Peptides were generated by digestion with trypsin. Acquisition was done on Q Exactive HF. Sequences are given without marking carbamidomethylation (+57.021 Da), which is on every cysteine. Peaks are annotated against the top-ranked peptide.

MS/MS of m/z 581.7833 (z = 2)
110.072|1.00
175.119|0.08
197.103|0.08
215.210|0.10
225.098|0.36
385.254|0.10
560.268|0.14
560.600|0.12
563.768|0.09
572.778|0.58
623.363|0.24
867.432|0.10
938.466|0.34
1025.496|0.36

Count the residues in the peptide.
The peptide is 10 residues long.

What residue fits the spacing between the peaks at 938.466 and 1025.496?
The residue matching the gap of 87.030 is serine (S), residue mass 87.032.

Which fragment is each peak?
Imm-H at 110.07 | y1+ at 175.12 | a2+ at 197.10 | b2+ at 225.10 | y3+ at 385.25 | p-H2O++ at 572.78 | y5+ at 623.36 | y7+ at 867.43 | y8+ at 938.47 | y9+ at 1025.50

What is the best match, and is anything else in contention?
HSAEDHTPLR (prob. 0.99)